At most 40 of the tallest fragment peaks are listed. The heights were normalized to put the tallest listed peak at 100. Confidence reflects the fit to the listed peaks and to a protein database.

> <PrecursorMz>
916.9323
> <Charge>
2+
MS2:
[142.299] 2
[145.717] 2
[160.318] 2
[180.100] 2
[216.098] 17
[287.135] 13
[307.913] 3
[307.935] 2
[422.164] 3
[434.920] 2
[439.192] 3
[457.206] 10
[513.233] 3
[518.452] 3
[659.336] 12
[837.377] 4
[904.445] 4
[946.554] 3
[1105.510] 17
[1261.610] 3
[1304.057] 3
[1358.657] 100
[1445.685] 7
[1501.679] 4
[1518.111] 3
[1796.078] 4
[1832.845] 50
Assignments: y6+ = 659.336, y9+ = 904.445, y11+ = 1105.510, y13+ = 1261.610, y14+ = 1358.657, y15+ = 1445.685, b2+ = 216.098, b3+ = 287.135, b5-H2O+ = 457.206, internal PQATD = 513.233
Interpretation: TNATSPGVNSSASPQATDK [highly likely]
Elemental formula: C73H121N23O32 | Precursor mass error: -2.6 ppm | Intensity explained: 66% | Bonds covered: 8 of 18 | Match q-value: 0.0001 | Taxon: Mus musculus | Stretches of unproven order: T1-N2, G7-V8, N9-S10, S11-S13, P14-K19

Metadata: The sample analysed here came from Mus musculus. The sample: material: RNA pull-down eluate from differentiated neuronal cell lysate; extract: desthiobiotinylated RNA affinity purification. The protease used was trypsin. Instrument for these spectra: Q Exactive HF. Fragment m/z values are singly charged equivalents where a charge could be assigned, and as recorded otherwise.